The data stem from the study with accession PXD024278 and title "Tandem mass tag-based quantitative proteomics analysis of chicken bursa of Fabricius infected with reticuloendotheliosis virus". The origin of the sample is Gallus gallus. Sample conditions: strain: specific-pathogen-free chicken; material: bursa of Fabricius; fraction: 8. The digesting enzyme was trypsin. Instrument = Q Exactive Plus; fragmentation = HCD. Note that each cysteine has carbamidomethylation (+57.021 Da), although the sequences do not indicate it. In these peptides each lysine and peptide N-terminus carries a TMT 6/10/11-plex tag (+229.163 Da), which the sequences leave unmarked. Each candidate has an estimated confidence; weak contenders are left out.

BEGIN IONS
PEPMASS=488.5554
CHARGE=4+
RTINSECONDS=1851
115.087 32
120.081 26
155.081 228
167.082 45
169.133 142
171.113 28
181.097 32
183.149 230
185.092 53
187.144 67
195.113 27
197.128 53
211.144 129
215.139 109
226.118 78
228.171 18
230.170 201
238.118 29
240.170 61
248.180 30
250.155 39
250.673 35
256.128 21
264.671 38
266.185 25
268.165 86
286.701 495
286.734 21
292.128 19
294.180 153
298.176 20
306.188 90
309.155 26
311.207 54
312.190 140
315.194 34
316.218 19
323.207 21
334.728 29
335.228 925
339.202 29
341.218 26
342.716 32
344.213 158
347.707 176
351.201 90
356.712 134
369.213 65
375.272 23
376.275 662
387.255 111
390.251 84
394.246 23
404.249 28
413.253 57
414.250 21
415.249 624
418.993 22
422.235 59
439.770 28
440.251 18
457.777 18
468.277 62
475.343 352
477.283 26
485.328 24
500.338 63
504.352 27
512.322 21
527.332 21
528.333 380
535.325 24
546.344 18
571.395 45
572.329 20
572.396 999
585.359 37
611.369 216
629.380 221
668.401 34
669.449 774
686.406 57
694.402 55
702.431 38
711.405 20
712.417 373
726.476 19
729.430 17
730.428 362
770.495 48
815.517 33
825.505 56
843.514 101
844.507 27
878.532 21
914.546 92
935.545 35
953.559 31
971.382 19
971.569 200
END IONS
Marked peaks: 155.081 int GP | 169.133 int PV-CO | 183.149 int PL-CO | 187.144 int LT-CO | 195.113 int PP | 197.128 int PV | 211.144 int PL | 215.139 int LT | 226.118 int AGP | 230.170 whole tag | 268.165 int GPL | 286.701 y3^2 | 294.180 int PPV | 312.190 int PLT | 316.218 a1 | 335.228 y4^2 | 339.202 int LAGP | 344.213 b1 | 369.213 int GPLT | 376.275 y1 | 387.255 a2 | 415.249 b2 | 475.343 y2 | 500.338 a3 | 528.333 b3 | 572.396 y3 | 611.369 b4-H2O | 629.380 b4 | 669.449 y4 | 702.431 a5 | 712.417 b5-H2O | 730.428 b5 | 770.495 y5 | 815.517 a6 | 825.505 b6-H2O | 843.514 b6 | 914.546 b7 | 953.559 b8-H2O | 971.569 b8
Leading candidate: NALTTLAGPLTPPVK
Conf.: very strong, 99%
Other candidates: none close
Modifications: only the fixed ones
Mass error: +0.3 ppm
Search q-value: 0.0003
Residues whose order the peaks leave open: P9-L10